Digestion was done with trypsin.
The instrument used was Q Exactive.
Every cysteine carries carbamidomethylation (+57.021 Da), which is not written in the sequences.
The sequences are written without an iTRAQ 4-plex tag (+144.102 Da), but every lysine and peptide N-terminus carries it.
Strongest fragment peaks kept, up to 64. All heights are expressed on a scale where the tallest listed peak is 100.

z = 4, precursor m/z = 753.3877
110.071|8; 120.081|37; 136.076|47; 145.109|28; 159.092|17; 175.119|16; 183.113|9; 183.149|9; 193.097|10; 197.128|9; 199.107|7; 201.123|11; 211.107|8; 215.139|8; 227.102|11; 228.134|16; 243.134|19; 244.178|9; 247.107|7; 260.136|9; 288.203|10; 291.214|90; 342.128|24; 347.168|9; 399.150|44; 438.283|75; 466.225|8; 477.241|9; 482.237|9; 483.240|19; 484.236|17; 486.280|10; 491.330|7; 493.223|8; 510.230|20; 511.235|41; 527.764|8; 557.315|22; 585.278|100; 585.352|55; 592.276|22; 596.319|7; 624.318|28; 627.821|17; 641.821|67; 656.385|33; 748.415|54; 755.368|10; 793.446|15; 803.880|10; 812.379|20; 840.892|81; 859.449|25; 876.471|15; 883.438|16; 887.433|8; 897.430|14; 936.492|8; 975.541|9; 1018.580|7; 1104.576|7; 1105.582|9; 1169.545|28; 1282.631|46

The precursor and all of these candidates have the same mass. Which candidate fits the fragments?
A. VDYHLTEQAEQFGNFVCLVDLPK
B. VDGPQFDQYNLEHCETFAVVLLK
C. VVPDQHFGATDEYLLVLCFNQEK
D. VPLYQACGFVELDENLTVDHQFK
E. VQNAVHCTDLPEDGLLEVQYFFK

E

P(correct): 99%
Ion assignments:
* 291.214 = y1
* 438.283 = y2
* 585.352 = y3
* 748.415 = y4
* 876.471 = y5
* 975.541 = y6
* 1104.576 = y7
* 244.178 = b1
* 486.280 = b3
* 557.315 = b4
* 656.385 = b5
* 793.446 = b6
* 477.241 = b7 2+
* 527.764 = b8 2+
* 1169.545 = b9
* 585.278 = b9 2+
* 1282.631 = b10
* 641.821 = b10 2+
* 812.379 = b13 2+
* 840.892 = b14 2+
* 897.430 = b15 2+
* 859.449 = y5-NH3
* 199.107 = PE-CO internal
* 215.139 = LE-CO internal
* 227.102 = PE internal
* 228.134 = VQ internal
* 243.134 = LE internal
* 342.128 = PED internal
* 399.150 = PEDG internal
* 110.071 = Imm-H
* 120.081 = Imm-F
* 136.076 = Imm-Y
* 145.109 = cleaved tag
* 1105.582 = y7 13C